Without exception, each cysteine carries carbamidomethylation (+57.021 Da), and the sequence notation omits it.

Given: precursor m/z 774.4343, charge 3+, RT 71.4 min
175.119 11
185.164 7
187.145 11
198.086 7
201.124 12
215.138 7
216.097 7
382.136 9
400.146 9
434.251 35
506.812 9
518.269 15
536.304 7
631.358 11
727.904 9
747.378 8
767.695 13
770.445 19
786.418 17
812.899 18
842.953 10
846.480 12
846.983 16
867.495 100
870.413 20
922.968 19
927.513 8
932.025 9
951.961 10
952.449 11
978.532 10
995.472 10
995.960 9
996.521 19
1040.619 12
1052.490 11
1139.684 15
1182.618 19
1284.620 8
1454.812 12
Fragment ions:
ion	m/z
y(8)	770.445
y(9) +P	867.495
y(9)^2	434.251
y(10) +E	996.521
y(11) +W	1182.618
b(8)	927.513
b(9) +L	1040.619
b(10) +V	1139.684
b(12) +WE	1454.812
b(12)^2	727.904
y(10)-H2O	978.532
a(2)	201.124
Candidate: EVRKDSVLLVWEPPIIDGGAK
Estimated confidence: fairly high
Mods: none; Elemental formula: C106H173N27O31; Monoisotopic mass: 2320.2791 Da; Bonds covered: 6 of 20; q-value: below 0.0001; From protein: Titin (Ttn, A2ASS6); Residues: 25915-25935; Order not shown by the fragments: E1-L8, P14-K21

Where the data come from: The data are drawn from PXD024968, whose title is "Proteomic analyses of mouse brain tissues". Material from Mus musculus was analysed. For digestion, trypsin was used. Fragmentation was carried out by HCD, with Q Exactive HF as the instrument.